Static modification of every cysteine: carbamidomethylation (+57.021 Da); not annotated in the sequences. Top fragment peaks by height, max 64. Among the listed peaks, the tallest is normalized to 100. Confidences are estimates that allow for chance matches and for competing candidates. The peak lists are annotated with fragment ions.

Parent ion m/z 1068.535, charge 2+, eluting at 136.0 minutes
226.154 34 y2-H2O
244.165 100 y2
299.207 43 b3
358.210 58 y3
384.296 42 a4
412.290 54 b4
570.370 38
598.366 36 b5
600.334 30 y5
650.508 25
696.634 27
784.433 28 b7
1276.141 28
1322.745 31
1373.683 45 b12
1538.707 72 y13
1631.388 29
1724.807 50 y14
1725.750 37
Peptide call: KGIIWGEDTLMEYLENPK [very likely, 90%]
Elemental formula: C97H150N22O30S
Theoretical neutral mass: 2135.0609 Da
Share of listed intensity explained: 73%
Bonds covered: 8 of 17
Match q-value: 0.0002
Organism: Homo sapiens
Termini: one end was not made by the enzyme
Residues the ladder does not order: K1-I3, G6-E7, D8-E12, L14-E15, P17-K18

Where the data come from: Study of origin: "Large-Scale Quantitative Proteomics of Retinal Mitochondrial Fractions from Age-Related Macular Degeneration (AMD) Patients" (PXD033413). The sample was obtained from Homo sapiens. Conditions of this sample: material: retinal pigment epithelium, organelle-enriched fraction; clinical group: no AMD (Minnesota Grading System stage 1). Protease for the digest: trypsin. The peptides were measured on Orbitrap Fusion Lumos.